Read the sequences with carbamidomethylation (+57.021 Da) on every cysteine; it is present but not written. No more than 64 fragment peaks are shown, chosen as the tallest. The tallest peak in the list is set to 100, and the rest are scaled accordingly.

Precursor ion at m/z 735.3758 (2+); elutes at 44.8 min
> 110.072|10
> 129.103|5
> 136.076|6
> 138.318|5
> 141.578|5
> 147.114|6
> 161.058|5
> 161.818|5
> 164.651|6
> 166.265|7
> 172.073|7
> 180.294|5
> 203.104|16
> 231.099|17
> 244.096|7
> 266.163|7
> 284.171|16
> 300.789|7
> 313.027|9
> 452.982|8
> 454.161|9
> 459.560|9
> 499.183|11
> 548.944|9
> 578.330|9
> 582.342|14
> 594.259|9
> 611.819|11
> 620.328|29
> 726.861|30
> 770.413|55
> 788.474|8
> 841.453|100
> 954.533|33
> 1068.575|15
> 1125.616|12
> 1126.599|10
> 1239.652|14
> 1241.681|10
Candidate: TENGNLASTLGQHK
Posterior probability: 99%
Modifications: none; Precursor error: +6.8 ppm; Explained intensity: 75%; Backbone bonds with an ion: 9 of 13; From protein: F-box-like/WD repeat-containing protein TBL1Y (TBL1Y, Q9BQ87); Taxon: Homo sapiens; Neutral mass: 1468.737 Da; Stretches of unproven order: T1-E2, S8-T9, L10-Q12
Assignments:
147.114 → y1
284.171 → y2
582.342 → y5
770.413 → y7
841.453 → y8
954.533 → y9
1068.575 → y10
1125.616 → y11
1239.652 → y12
620.328 → y12²⁺
231.099 → b2
129.103 → y1-H2O
266.163 → y2-H2O
611.819 → y12-NH3²⁺
499.183 → b5-NH3
203.104 → a2
726.861 → precursor-NH3²⁺
172.073 → int. NG
244.096 → int. EN
110.072 → H immonium

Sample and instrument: Organism: Homo sapiens. Fragmented using HCD.